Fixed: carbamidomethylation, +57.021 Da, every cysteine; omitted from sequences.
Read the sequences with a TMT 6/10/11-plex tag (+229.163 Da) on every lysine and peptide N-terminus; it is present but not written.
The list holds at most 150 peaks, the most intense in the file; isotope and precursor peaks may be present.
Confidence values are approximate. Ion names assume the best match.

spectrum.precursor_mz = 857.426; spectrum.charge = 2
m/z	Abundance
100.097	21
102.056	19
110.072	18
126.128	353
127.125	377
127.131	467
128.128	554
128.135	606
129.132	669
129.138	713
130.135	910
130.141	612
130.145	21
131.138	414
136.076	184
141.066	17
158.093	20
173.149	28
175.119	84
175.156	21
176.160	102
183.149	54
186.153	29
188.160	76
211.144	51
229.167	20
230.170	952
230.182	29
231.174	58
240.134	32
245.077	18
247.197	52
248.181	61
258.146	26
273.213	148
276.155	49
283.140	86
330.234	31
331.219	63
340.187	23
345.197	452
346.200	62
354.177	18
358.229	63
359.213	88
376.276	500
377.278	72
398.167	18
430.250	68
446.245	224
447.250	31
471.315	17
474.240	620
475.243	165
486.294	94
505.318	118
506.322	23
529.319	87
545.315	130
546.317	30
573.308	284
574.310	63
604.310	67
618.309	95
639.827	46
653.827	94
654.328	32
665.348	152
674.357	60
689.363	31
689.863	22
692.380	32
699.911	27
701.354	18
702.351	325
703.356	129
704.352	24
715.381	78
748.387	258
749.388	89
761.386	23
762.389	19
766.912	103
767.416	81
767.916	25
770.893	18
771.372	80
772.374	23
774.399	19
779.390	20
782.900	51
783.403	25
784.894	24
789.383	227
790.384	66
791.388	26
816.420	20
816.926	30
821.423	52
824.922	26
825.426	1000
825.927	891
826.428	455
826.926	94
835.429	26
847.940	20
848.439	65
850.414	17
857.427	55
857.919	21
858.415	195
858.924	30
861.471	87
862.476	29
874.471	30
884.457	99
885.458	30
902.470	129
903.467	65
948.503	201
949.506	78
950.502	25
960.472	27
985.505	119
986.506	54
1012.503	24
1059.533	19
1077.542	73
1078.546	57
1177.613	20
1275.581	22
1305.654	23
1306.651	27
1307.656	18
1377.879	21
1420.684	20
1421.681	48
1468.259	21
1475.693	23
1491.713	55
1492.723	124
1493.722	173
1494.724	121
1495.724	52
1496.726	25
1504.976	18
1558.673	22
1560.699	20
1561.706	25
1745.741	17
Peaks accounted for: y1 +K = 376.276 | y2 +E = 505.318 | y3 +C = 665.348 | y6 +SLM[Oxidation] = 1012.503 | b1 +D = 345.197 | b2 +E = 474.240 | b3 +V = 573.308 | b4 +E = 702.351 | b5 +S = 789.383 | b6 +L = 902.470 | y4-CH4SO = 748.387 | y5-CH4SO = 861.471 | y6-CH4SO = 948.503 | y7-CH4SO = 1077.542 | y9-CH4SO = 1305.654 | b5-H2O = 771.372 | b6-H2O = 884.457 | b7-CH4SO = 985.505 | a2 = 446.245 | a3 = 545.315 | a4 = 674.357 | a5 = 761.386 | a6 = 874.471 | precursor-CH4SO(2+) = 825.426 | precursor(2+) = 857.427 | imm E = 102.056 | tag ion = 230.170 | reporter ion = 126.128 | reporter ion = 127.125 | reporter ion = 127.131 | reporter ion = 128.128 | reporter ion = 128.135 | reporter ion = 129.132 | reporter ion = 129.138 | reporter ion = 130.135 | reporter ion = 130.141 | reporter ion = 130.145 | reporter ion = 131.138 | tag ion isotope = 231.174 | b1 isotope = 346.200 | y1 isotope = 377.278 | a2 isotope = 447.250 | b2 isotope = 475.243 | y2 isotope = 506.322 | a3 isotope = 546.317 | b3 isotope = 574.310 | b4 isotope = 703.356 | y4-CH4SO isotope = 749.388 | a5 isotope = 762.389 | b5-H2O isotope = 772.374 | b5 isotope = 790.384 | b5 2nd isotope = 791.388 | precursor-CH4SO(2+) isotope = 825.927 | precursor-CH4SO(2+) 2nd isotope = 826.428 | precursor-CH4SO(2+) 3rd isotope = 826.926 | y5-CH4SO isotope = 862.476 | b6-H2O isotope = 885.458 | b6 isotope = 903.467 | y6-CH4SO isotope = 949.506 | y6-CH4SO 2nd isotope = 950.502 | b7-CH4SO isotope = 986.506 | y7-CH4SO isotope = 1078.546 | y9-CH4SO isotope = 1306.651 | y9-CH4SO 2nd isotope = 1307.656
Interpretation: DEVESLM[Oxidation]CEK - 0.99
PTMs: oxidation on M7 | Molecular formula: C65[13C]8H122N14[15N]2O26S2 | Calculated mass: 1712.8367 Da | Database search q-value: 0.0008 | Protein match: Serine/threonine-protein kinase N1 (Pkn1, P70268) | Protein positions: 659-668 | Measured neutral mass: 1712.837 Da | Stretches of unproven order: none

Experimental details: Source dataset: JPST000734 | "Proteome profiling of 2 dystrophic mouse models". Derived from Mus musculus. Conditions of this sample: strain: C57BL/6 background; material: tibialis anterior muscle; health: mixed: healthy and Duchenne muscular dystrophy models; time: 80 weeks of age; multiplexed genotypes: wild type, mdx, mdx52 (3 mice each); fraction: IEF fraction 16. Enzymatic digestion was performed using trypsin. The peptide ions were fragmented by HCD; the mass spectrometer was Q Exactive.